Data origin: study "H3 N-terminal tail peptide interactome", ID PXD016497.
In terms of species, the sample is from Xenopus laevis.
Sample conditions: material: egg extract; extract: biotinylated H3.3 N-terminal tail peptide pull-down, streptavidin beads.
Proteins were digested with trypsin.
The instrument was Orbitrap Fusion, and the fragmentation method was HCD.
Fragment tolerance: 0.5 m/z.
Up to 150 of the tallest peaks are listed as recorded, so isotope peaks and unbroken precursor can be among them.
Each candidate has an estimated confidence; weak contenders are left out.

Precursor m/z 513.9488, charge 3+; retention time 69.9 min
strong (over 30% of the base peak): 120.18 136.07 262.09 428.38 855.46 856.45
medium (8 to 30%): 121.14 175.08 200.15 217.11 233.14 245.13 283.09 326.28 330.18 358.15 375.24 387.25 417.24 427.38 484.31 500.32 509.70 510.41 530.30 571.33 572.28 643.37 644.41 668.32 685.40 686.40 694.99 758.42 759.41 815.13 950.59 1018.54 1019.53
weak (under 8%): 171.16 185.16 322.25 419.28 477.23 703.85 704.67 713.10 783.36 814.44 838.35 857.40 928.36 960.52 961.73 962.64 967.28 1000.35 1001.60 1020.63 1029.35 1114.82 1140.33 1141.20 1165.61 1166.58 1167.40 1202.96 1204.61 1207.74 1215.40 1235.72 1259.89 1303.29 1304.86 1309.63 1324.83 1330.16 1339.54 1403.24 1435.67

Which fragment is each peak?
428.38 y7(2+); 855.46 y7; 120.18 F immonium; 262.09 b2; 856.45 y7 M+1; 136.07 Y immonium; 175.08 y1; 643.37 y5; 509.70 y8(2+); 758.42 y6; 245.13 b2-NH3; 530.30 y4; 417.24 y3; 1018.54 y8; 685.40 b5; 375.24 b3; 759.41 y6 M+1; 668.32 b5-NH3; 358.15 b3-NH3; 644.41 y5 M+1; 1019.53 y8 M+1; 419.28 y7-H2O(2+); 1165.61 y9; 322.25 y5(2+)

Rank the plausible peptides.
FNIFYPDLINKR
How sure: secure

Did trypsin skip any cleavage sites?
Uncut after K11; total 1.

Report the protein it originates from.
Splicing factor Cactin (cactin.L, A0A1L8HW42), residues 709 to 720.

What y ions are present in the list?
y1, y3, y4, y5, y6, y7, y8 and y9.